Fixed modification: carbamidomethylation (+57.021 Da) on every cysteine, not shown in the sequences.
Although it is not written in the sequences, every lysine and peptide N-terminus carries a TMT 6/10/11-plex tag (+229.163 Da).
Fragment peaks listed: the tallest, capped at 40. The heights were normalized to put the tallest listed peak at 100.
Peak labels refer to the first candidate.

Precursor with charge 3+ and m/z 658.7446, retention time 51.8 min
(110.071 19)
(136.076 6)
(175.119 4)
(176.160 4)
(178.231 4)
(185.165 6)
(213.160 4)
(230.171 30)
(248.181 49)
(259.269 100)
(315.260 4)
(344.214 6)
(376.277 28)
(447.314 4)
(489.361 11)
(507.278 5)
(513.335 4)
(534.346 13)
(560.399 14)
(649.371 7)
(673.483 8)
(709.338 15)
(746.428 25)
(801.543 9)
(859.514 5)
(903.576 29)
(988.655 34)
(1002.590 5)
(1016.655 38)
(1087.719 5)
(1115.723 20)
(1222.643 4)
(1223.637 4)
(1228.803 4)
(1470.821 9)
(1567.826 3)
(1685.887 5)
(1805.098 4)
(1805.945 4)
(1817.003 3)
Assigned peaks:
- 230.171: cleaved tag
- 376.277: y1
- 447.314: y2
- 534.346: y3
- 649.371: y4
- 746.428: y5
- 859.514: y6
- 903.576: b5
- 988.655: a6
- 1016.655: b6
- 1115.723: b7
- 1228.803: b8
Putative IDs:
- KTASGIVLPDSAK [99%]
Mods: only the fixed ones; Mass error: -0.5 ppm; Share of listed intensity explained: 42%; Backbone bonds with an ion: 8 of 12; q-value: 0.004; Species: Bacillus subtilis; Order not shown by the fragments: K1-G5

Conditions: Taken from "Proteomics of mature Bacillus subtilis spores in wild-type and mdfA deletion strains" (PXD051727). Sample organism: Bacillus subtilis PY79. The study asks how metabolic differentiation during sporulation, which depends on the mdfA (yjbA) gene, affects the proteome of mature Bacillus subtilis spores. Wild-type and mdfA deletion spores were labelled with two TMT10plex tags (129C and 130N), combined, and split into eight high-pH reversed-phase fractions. Experimental condition: strain: PY79; material: mature spores; extract: high pH reversed-phase peptide fraction; fraction: 6. Enzymatic digestion was performed using trypsin. The peptides were measured on Orbitrap Fusion.